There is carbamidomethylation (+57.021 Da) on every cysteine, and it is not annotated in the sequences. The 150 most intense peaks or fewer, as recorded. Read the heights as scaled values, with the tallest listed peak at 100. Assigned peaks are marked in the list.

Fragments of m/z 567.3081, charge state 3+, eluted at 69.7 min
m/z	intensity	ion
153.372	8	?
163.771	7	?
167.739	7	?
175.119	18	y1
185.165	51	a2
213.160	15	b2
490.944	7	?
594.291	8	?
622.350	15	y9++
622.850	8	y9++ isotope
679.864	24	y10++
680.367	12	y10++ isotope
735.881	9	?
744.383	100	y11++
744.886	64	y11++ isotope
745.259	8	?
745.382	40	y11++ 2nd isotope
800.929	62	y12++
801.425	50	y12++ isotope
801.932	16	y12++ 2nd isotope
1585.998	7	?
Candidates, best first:
- VLEDYLREEHLKR (prob. 0.90)
Mods: none; Elemental formula: C75H122N22O23; Monoisotopic mass: 1698.9053 Da; Precursor error: -1.7 ppm; Intensity explained: 89%; Taxon: Aquifex aeolicus; Measured neutral mass: 1698.902 Da

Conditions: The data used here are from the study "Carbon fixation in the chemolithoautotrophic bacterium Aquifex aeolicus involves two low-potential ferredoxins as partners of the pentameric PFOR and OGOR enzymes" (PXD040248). This sample is of Aquifex aeolicus origin. Conditions of this sample: strain: VF5; material: cells; medium: SME mineral medium with H2/CO2 and thiosulfate; time: late exponential phase; extract: soluble fraction. Proteins were cut into peptides with trypsin. These are HCD spectra acquired on Q Exactive.